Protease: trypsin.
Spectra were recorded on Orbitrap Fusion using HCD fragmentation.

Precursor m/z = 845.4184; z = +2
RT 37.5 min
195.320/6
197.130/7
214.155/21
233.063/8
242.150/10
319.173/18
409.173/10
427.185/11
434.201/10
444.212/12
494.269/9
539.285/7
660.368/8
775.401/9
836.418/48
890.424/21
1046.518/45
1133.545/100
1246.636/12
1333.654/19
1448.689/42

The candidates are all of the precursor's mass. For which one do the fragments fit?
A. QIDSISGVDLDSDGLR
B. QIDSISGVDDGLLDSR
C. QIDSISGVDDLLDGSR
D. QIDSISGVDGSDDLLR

Final answer: C, QIDSISGVDDLLDGSR. Matched b and y ions stand at 9 for A, 10 for B, 12 for C and 9 for D.

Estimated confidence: 99%
Assigned peaks:
mz,ion
214.155,a2
242.150,b2
319.173,y3
427.185,b4-NH3
434.201,y4
444.212,b4
539.285,b5-H2O
660.368,y6
775.401,y7
836.418,precursor-H2O++
890.424,y8
1046.518,y10
1133.545,y11
1246.636,y12
1333.654,y13
1448.689,y14